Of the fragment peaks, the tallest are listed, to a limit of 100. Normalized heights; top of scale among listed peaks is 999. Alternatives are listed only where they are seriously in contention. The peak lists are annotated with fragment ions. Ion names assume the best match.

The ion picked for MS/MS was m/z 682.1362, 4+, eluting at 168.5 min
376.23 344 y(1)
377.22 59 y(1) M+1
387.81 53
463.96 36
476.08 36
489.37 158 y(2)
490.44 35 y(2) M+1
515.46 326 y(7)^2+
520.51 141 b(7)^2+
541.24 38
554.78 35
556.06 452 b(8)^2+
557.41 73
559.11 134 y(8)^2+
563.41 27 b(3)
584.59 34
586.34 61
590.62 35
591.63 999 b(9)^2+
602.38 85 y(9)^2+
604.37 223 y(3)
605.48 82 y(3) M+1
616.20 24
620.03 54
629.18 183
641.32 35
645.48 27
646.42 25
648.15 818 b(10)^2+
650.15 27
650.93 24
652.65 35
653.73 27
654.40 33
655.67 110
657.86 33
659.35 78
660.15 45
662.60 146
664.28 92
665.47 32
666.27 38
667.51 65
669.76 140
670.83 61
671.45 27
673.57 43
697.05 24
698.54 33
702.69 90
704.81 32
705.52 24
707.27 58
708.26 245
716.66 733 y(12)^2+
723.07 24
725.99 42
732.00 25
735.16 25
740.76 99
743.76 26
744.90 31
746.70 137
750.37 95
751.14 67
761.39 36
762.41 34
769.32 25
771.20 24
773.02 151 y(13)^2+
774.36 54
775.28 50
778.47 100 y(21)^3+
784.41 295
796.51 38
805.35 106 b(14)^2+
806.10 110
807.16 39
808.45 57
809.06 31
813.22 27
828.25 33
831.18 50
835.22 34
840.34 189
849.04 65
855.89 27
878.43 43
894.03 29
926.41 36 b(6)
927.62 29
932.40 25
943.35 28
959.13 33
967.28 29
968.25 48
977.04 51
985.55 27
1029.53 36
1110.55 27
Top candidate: [TMT6plex]-YVASYLLAALGGNSSPSAK[Acetyl]DIK[TMT6plex]
ID confidence: 0.99
Formula: C118[13C]8H203N27[15N]2O37 | Calculated mass: 2724.5104 Da | Protein: Large ribosomal subunit protein P2 (RPLP2, P05387) | Protein's organism: Homo sapiens

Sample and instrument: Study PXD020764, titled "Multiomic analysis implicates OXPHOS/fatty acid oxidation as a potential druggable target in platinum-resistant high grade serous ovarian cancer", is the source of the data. Origin (species): Homo sapiens. Sample details: material: cells; health: high grade serous ovarian cancer; extract: acetyl-lysine peptide enrichment (acetylome); multiplexed conditions: cell line pairs (platinum-sensitive and resistant), carboplatin 8 h, 24 h or vehicle, plus bridge channel. Digestion was done with trypsin. For these measurements the instrument was Orbitrap Fusion and fragmentation was done by CID. Fragment m/z values are accurate only to about 0.5.